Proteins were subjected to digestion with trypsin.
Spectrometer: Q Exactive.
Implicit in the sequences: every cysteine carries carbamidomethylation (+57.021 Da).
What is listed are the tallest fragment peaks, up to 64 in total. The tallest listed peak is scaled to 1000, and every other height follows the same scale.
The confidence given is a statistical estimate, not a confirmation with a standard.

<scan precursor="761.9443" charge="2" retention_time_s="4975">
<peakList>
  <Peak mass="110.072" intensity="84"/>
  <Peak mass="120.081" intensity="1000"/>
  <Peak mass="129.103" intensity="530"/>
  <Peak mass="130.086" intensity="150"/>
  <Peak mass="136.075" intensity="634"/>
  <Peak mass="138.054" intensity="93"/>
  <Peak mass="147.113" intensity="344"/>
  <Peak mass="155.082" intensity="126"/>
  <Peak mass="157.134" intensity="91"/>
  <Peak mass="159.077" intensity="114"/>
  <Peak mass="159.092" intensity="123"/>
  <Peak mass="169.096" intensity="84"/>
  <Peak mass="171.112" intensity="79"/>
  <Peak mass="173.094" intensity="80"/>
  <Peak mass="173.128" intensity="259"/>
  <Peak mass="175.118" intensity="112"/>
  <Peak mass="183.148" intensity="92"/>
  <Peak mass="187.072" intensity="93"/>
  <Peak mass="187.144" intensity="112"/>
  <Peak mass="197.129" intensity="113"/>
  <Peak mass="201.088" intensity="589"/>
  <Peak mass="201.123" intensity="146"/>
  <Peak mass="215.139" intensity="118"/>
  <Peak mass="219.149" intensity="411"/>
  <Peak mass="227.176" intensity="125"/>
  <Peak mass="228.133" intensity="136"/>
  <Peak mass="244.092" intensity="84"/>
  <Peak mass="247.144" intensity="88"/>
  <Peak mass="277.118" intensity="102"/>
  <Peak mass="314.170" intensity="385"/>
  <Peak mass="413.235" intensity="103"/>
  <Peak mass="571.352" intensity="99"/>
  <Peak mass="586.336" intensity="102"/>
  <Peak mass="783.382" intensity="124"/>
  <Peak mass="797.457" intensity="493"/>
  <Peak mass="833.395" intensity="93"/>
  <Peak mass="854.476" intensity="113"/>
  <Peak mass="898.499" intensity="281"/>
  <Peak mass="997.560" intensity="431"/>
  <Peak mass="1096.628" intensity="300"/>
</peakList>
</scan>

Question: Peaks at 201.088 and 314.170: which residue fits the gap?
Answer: Observed difference: 113.082. Matching residue: leucine or isoleucine (L/I). Residue mass: 113.084.

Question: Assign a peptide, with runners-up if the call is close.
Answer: EALIVVTPEVPSIR [0.98]

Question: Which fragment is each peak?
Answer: 173.094 is a2, 175.118 is y1, 201.088 is b2, 314.170 is b3, 571.352 is y5, 797.457 is y7, 898.499 is y8, 997.560 is y9, 1096.628 is y10

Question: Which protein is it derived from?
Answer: Putative septum site-determining protein MinD (minD, G9FIB2), residues 137 to 150.

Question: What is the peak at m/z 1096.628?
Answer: m/z 1096.628 corresponds to y10, i.e. the last 10 residues (VVTPEVPSIR), charge 1+.